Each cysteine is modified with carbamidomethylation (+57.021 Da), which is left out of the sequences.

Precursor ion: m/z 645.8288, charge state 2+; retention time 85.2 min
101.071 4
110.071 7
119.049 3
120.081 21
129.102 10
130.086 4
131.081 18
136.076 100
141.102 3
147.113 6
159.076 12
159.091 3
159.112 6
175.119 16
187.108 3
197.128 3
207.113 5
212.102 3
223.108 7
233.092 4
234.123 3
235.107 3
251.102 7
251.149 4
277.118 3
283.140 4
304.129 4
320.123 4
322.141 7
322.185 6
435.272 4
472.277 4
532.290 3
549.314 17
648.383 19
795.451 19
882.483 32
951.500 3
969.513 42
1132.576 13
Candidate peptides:
* SAYSSFVNLFR (very high)
Modifications: none
Elemental formula: C60H87N15O17
Theoretical neutral mass: 1289.6404 Da
Intensity explained: 82%
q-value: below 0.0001
Taxon: Homo sapiens
Precursor neutral mass: 1289.643 Da
Order not fixed by the main ion series: S1-A2
Ions assigned: 120.081 -> immonium F | 131.081 -> a2+ | 136.076 -> immonium Y | 159.076 -> b2+ | 175.119 -> y1+ | 207.113 -> int. AY-CO | 223.108 -> int. YS-CO | 233.092 -> int. YS-H2O | 235.107 -> int. AY | 251.102 -> int. YS | 304.129 -> b3-H2O+ | 322.141 -> b3+ | 322.185 -> y2+ | 435.272 -> y3+ | 532.290 -> y4-NH3+ | 549.314 -> y4+ | 648.383 -> y5+ | 795.451 -> y6+ | 882.483 -> y7+ | 951.500 -> y8-H2O+ | 969.513 -> y8+ | 1132.576 -> y9+

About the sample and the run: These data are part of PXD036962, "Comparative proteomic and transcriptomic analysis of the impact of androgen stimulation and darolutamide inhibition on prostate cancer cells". The sample originates from Homo sapiens. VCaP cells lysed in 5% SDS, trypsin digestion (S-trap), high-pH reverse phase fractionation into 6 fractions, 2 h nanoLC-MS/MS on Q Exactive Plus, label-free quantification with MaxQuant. The sample was digested using trypsin. Measured on Q Exactive Plus (HCD).